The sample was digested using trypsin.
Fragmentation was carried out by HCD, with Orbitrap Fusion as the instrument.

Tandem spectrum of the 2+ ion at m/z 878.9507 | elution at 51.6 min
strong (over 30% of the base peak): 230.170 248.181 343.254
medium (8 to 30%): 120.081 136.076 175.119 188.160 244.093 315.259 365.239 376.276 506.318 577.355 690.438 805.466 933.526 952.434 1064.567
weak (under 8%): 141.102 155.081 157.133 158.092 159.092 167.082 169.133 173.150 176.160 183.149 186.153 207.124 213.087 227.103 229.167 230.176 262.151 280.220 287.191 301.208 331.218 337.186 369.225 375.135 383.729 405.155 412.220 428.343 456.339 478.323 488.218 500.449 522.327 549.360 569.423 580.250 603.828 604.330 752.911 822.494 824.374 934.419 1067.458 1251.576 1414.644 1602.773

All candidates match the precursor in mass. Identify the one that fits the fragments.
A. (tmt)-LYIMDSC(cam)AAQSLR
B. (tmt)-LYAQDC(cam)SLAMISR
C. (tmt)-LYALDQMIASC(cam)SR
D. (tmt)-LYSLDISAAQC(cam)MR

The answer is C.

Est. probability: 99%
Labelled peaks:
| m/z | ion |
|---|---|
| 175.12 | y1 |
| 262.15 | y2 |
| 580.25 | y5 |
| 824.37 | y7 |
| 952.43 | y8 |
| 1067.46 | y9 |
| 1251.58 | y11 |
| 1414.64 | y12 |
| 343.25 | b1 |
| 506.32 | b2 |
| 577.36 | b3 |
| 690.44 | b4 |
| 805.47 | b5 |
| 933.53 | b6 |
| 1064.57 | b7 |
| 158.09 | y1-NH3 |
| 405.16 | y3-NH3 |
| 934.42 | y8-H2O |
| 315.26 | a1 |
| 478.32 | a2 |
| 549.36 | a3 |
| 244.09 | DQ internal |
| 375.14 | DQM internal |
| 488.22 | LDQM internal |
| 136.08 | imm Y |
| 230.17 | whole tag |